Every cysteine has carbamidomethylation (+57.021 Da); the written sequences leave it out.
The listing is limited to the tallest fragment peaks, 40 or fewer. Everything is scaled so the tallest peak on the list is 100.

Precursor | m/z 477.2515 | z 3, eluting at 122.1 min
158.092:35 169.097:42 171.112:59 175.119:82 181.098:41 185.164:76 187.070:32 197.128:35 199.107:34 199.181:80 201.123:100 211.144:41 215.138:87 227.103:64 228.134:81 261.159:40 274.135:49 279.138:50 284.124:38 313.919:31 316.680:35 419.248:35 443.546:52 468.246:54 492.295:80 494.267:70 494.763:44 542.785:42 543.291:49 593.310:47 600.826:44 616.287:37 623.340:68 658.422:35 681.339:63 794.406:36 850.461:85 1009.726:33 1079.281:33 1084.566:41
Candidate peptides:
1) FPTPHNLMFLGR: 0.99
Mods: none
Error: -0.7 ppm
Labelled peaks:
175.12	y1
492.30	y4
623.34	y5
850.46	y7
494.27	y8^2+
1084.57	y9
542.79	y9^2+
593.31	y10^2+
158.09	y1-NH3
543.29	y9^2+ isotope

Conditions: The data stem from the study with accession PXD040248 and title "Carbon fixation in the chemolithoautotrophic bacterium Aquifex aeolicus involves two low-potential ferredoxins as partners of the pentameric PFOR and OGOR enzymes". The sample comes from Aquifex aeolicus. Sample conditions: strain: VF5; material: cells; medium: SME mineral medium with thiosulfate under H2/CO2; time: late exponential phase; extract: total protein extract (5% SDS), S-Trap digestion. enzyme=trypsin. Data were collected with HCD fragmentation on Q Exactive.